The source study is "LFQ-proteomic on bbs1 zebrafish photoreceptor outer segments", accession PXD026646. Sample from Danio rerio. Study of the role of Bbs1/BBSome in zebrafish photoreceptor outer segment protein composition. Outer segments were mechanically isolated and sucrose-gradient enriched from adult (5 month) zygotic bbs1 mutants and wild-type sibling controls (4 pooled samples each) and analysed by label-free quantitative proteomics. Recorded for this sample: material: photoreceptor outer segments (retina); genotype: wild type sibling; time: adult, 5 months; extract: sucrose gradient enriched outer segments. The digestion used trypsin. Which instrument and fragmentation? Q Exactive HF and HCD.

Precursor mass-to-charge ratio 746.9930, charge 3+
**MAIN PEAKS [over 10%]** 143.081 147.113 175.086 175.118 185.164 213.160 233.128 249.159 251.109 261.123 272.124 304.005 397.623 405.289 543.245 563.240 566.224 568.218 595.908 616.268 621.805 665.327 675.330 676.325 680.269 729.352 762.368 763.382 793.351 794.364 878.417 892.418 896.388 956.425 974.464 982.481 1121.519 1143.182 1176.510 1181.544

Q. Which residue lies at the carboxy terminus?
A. R (arginine).

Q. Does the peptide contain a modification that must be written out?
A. Yes. Reportable: oxidation on M17.

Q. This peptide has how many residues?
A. 19 amino acid residues.

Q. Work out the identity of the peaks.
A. [(175.12, "y1"), (566.22, "y4"), (680.27, "y5"), (793.35, "y6"), (956.43, "y7"), (1176.51, "y9"), (143.08, "b2"), (272.12, "b3"), (563.24, "b5"), (676.33, "b6"), (616.27, "y5-CH4SO"), (729.35, "y6-CH4SO"), (892.42, "y7-CH4SO")]

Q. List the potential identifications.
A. AAEYQLNDSAGYYLNEM(ox)DR
ID confidence: near certain
Close rivals: n/a

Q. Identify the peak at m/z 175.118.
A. Peak at m/z 175.118, assigned y1: the last residue (R), charge 1+.

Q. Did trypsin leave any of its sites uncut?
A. It has none.